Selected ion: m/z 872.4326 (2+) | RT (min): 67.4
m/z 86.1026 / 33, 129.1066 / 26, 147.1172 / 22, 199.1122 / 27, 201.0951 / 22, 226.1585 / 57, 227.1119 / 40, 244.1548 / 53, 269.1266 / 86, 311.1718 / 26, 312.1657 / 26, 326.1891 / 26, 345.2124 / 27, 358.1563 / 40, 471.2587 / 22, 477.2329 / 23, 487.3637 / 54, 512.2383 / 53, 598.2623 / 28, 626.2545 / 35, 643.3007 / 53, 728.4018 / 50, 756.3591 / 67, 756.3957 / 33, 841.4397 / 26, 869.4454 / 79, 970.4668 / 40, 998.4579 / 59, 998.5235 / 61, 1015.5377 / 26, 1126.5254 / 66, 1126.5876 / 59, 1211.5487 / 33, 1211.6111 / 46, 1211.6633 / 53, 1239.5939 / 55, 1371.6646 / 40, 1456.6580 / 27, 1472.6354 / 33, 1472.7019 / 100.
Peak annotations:
147.12	y1
244.15	y2
269.13	b2-NH3
345.21	y3
512.24	b4
626.25	b5-NH3
643.30	b5
728.40	y6-H2O
756.36	b6
841.44	a7
869.45	b7
970.47	y8-H2O
998.52	b8
1126.53	b9
1239.59	b10
Rank 1: ERPEMIIEQIC(cam)TPK
How sure: secure
Mods: carbamidomethylation on C11 | Monoisotopic mass: 1742.8695 Da | Intensity explained: 45% | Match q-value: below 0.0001 | From protein: Pyrroline-5-carboxylate reductase (proC, O25773) | Protein positions: 212-225 | Neutral mass: 1742.851 Da | Order not shown by the fragments: E1-E4

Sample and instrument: Recorded for this sample: organism: Helicobacter pylori. The protease used was trypsin.